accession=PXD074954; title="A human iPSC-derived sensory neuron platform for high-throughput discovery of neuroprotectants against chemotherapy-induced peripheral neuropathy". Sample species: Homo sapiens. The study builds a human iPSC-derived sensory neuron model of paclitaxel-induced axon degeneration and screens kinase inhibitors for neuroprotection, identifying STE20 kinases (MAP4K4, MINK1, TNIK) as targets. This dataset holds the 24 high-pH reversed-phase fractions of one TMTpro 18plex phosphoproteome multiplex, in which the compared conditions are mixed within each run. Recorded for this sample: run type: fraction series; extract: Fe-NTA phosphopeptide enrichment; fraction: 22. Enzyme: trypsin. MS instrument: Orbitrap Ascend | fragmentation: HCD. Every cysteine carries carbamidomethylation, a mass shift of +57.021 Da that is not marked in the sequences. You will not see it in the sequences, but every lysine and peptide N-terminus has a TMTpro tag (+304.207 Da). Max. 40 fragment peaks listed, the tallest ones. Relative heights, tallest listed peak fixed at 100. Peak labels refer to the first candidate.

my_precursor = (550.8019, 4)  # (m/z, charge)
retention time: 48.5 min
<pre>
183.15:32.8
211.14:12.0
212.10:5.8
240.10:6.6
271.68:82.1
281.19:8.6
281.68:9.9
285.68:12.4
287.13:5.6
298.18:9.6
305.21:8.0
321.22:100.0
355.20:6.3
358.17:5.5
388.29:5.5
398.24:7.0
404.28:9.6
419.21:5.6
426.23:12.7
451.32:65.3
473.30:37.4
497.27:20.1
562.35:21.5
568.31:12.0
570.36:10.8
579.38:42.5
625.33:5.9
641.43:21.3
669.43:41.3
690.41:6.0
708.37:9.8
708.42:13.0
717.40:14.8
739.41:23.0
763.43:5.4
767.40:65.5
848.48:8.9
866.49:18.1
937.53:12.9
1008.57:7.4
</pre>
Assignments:
y1 +K 451.32
y2 +Q 579.38
y3 +E 708.42
y5 +GT 866.49
y6 +A 937.53
y7 +A 1008.57
y12²⁺ 717.40
b1 +V 404.28
b4 +S[Phospho]PV 767.40
y2-NH3 562.35
y2-NH3²⁺ 281.68
y3-H2O 690.41
y5-H2O 848.48
b2-H3PO4 473.30
b3-H3PO4 570.36
b4-H3PO4 669.43
a4 739.41
int PL-CO 183.15
int PL 211.14
int SGAA 287.13
int PLS 298.18
int PLSG 355.20
int PLSGA 426.23
int PLSGAA 497.27
whole tag 305.21
Suggested sequence: VS[Phospho]PVPLSGAAAGTEQK
ID confidence: 99%
Competing matches: -
Chemical formula: C81[13C]14H161N20[15N]4O32P; Calculated mass: 2199.1797 Da; Bond coverage: 8 of 15; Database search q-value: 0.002; Organism: Homo sapiens; Neutral mass: 2199.178 Da; Order not shown by the fragments: S2-V4, P5-A9, G12-T13